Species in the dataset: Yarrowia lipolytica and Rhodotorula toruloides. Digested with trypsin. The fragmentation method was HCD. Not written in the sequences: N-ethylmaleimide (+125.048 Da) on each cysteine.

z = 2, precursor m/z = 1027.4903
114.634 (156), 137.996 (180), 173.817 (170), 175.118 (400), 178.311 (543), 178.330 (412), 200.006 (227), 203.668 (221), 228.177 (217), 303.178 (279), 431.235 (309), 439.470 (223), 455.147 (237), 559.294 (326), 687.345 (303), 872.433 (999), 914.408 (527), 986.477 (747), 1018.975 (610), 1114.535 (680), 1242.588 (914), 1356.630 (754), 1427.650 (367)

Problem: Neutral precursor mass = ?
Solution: First m/z − 1.00728, then × 2: 2052.966 Da.

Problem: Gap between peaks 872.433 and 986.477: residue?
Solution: A gap of 114.044 fits asparagine (N), residue mass 114.043.

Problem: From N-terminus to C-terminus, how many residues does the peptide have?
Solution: Number of residues: 21.

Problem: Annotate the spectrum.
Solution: 872.433 = y8, 1242.588 = y12, 1356.630 = y13, 986.477 = y9, 1114.535 = y10, 1018.975 = precursor-NH3++, 914.408 = y19++, 175.118 = y1, 1427.650 = y14, 559.294 = y5, 431.235 = y4, 687.345 = y6, 303.178 = y3

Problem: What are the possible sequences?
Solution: LLDGGGNANGAQNGQQQQGAR - 99%

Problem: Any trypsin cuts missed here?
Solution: The peptide contains none.

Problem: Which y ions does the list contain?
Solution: y1, y3, y4, y5, y6, y8, y9, y10, y12, y13, y14 and y19.

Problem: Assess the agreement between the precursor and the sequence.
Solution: The error is -1.2 ppm, given a calculated m/z of 1027.4915.

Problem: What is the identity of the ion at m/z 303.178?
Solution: Ion: y3. m/z: 303.178. Corresponds to the last 3 residues (GAR), charge 1+.